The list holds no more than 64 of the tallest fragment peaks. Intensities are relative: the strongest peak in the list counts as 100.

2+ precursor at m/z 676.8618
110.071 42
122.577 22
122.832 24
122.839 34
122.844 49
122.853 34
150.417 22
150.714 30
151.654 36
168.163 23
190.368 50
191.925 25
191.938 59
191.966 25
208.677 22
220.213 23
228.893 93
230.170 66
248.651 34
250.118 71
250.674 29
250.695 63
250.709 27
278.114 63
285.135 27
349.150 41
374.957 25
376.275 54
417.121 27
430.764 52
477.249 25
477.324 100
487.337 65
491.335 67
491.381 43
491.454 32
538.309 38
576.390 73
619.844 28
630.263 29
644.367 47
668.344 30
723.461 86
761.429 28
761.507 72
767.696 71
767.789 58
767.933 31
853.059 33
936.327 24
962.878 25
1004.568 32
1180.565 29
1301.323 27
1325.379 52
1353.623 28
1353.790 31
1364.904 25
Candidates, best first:
#1 NYASGHFVTK[TMT6plex] - 0.99
Modified residues: a TMT 6/10/11-plex tag on K10
Molecular formula: C59[13C]4H94N15[15N]O17
Mass error: +0.2 ppm
Intensity explained: 33%
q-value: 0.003
Protein: Phosphoribosylaminoimidazole-succinocarboxamide synthase (purC, A0A0D6UCX2)
Position in protein: 96-105
Organism: Lacticaseibacillus rhamnosus
Neutral mass: 1351.709 Da
Ions assigned: [(110.071, "Imm-H"), (230.170, "whole tag"), (250.118, "a2"), (278.114, "b2"), (349.150, "b3"), (376.275, "y1"), (430.764, "y5++"), (477.324, "y2"), (538.309, "y8++"), (576.390, "y3"), (619.844, "y9++"), (630.263, "b6"), (668.344, "parent-NH3++"), (723.461, "y4"), (1004.568, "y7")]

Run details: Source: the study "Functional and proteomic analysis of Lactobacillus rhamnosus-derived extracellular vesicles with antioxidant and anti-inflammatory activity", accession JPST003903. Material from Lacticaseibacillus rhamnosus was analysed. Vesicles lysed in 8 M urea, reduced with DTT, alkylated with iodoacetamide, trypsin digested, C18 desalted, TMT 6-plex labelled and pooled; nano-LC on PepMap C18 50 cm, 180 min gradient, Orbitrap Exploris 480. Recorded for this sample: strain: BS-Pro-8 (KCTC 15876BP); material: bacterial vesicles (extracellular vesicles and cell-derived vesicles, pooled); method: TMT 6-plex, nano-LC C18, Orbitrap Exploris 480; tmt channels: extracellular vesicles and cell-derived vesicles. Digestion: trypsin. Fragmentation technique: HCD.